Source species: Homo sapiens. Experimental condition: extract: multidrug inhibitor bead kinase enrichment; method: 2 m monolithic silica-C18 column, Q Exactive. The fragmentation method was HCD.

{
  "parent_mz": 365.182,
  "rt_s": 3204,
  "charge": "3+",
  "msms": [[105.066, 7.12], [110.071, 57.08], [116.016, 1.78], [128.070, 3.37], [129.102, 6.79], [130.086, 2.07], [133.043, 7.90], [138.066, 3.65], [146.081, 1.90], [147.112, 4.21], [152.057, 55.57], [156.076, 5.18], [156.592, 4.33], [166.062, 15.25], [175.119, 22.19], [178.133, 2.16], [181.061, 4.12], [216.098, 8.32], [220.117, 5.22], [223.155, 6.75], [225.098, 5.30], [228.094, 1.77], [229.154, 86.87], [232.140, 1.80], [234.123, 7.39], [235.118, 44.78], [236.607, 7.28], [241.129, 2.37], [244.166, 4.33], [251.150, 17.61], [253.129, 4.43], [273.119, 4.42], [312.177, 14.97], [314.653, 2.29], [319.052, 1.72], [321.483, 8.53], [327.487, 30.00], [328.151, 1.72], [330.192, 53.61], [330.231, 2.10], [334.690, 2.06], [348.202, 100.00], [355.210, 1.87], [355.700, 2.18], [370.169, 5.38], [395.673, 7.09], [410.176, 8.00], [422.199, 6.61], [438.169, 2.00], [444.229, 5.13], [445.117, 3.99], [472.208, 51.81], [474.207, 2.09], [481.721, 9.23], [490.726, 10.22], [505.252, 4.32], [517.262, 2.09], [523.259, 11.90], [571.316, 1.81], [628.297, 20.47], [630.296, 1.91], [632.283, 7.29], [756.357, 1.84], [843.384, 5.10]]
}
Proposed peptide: IHSQGVC(+57.02)HR [0.99]
Chemical formula: C44H72N18O13S; Theoretical neutral mass: 1092.5247 Da; Cleavages seen: 8 of 8; Protein match: Glycogen synthase kinase-3 alpha (GSK3A, P49840); Species: Homo sapiens; Precursor neutral mass: 1092.524 Da
Labelled peaks: 110.071 is H immonium, 133.043 is C(cam) immonium, 156.592 is y2 2+, 175.119 is y1, 223.155 is a2, 228.094 is y3-NH3 2+, 236.607 is y3 2+, 251.150 is b2, 253.129 is b5-H2O 2+, 273.119 is int. SQG, 312.177 is y2, 314.653 is y5 2+, 327.487 is y8 3+, 370.169 is y6-NH3 2+, 410.176 is int. HSQG, 422.199 is y7 2+, 472.208 is y3, 481.721 is y8-H2O 2+, 490.726 is y8 2+, 505.252 is b5-H2O, 523.259 is b5, 628.297 is y5, 756.357 is y6, 843.384 is y7